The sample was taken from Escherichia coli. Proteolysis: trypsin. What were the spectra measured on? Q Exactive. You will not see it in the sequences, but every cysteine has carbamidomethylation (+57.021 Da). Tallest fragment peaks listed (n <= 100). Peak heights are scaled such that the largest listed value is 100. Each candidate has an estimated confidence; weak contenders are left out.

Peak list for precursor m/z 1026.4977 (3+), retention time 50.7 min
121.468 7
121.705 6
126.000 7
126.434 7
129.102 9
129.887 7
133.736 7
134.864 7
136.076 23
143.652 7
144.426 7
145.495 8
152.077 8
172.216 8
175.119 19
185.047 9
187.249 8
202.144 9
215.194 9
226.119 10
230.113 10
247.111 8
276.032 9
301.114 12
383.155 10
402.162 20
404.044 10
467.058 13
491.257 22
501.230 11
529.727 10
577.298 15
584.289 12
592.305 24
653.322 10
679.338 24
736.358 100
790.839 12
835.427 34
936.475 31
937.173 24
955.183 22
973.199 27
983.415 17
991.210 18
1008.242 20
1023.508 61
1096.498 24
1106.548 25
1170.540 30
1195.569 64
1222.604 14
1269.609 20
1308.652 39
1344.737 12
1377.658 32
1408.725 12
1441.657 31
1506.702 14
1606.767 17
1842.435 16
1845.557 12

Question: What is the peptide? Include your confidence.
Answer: DKGYLM[+15.9949]SGDLVIVTQGDVM[+15.9949]STVGSTNTTR
ID confidence: 0.99

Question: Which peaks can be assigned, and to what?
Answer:
m/z 736.358: y7
m/z 1195.569: b11
m/z 1023.508: y10
m/z 1308.652: b12
m/z 835.427: y8
m/z 1377.658: y14-CH4SO
m/z 936.475: y9
m/z 1441.657: y14
m/z 1170.540: y11
m/z 1106.548: y11-CH4SO
m/z 679.338: y6
m/z 1096.498: b10
m/z 592.305: y5
m/z 136.076: imm Y
m/z 491.257: y4
m/z 402.162: TQGD internal
m/z 1269.609: y12
m/z 175.119: y1
m/z 983.415: b9
m/z 1606.767: y16-CH4SO
m/z 577.298: b5
m/z 301.114: QGD internal
m/z 230.113: TQ internal
m/z 226.119: b2-H2O
m/z 247.111: VM[+15.9949] internal

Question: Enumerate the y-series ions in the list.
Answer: y1, y4, y5, y6, y7, y8, y9, y10, y11, y12 and y14.